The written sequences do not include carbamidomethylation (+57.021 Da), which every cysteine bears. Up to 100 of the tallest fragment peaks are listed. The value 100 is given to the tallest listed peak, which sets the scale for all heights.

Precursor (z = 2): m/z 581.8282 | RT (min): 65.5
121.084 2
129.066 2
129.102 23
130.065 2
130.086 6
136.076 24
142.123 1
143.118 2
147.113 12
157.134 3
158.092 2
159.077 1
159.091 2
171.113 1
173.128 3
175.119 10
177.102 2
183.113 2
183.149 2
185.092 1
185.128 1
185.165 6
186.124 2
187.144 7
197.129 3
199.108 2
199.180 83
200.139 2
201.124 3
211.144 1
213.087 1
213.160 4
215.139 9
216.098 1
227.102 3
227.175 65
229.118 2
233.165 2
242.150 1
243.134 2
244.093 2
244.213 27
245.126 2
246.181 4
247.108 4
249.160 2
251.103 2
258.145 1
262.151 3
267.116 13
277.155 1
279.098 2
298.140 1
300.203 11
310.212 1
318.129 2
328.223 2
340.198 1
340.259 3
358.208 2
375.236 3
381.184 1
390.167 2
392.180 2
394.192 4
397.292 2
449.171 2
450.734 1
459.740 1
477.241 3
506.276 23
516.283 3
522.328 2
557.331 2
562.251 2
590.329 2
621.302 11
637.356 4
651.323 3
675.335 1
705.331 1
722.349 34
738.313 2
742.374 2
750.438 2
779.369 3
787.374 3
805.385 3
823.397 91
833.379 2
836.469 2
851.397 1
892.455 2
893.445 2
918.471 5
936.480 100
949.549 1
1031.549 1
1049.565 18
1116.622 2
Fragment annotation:
y8 936.48
y7 823.40
a2 199.18
b2 227.18
y6 722.35
y4 506.28
y9 1049.57
y5 621.30
y1 175.12
internal IT 215.14
internal IT-CO 187.14
y8-H2O 918.47
internal LS-CO 173.13
internal IT-H2O 197.13
internal LS 201.12
b3 340.26
y3 375.24
y2 262.15
y7-H2O 805.39
y9-H2O++ 516.28
y1-NH3 158.09
internal LIT 328.22
y3-NH3 358.21
y2-NH3 245.13
internal TTDM 449.17
internal TTD 318.13
internal LS-H2O 183.11
y9-H2O 1031.55
internal LIT-H2O 310.21
y8-H2O++ 459.74
Candidates: {"ILITTDMLSR": "firm, 99%"}
Mods: none
Explained intensity: 67%
Cleavages seen: 9 of 9
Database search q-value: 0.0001
Protein: RNA helicase (EHI_093900, C4LYI1)
Location: 310-319
Organism: Entamoeba histolytica
Precursor neutral mass: 1161.642 Da
Stretches of unproven order: none

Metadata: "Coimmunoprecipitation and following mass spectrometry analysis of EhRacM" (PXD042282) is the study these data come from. Sample origin: Entamoeba histolytica HM-1:IMSS. Sample details: strain: HM-1:IMSS; material: trophozoites; genotype: empty vector (pEhEx-HA mock); treatment: DSP crosslinking; medium: BIS medium; extract: anti-HA co-immunoprecipitation eluate. Proteins were proteolysed with trypsin. Note that the instrument was Orbitrap Fusion Lumos.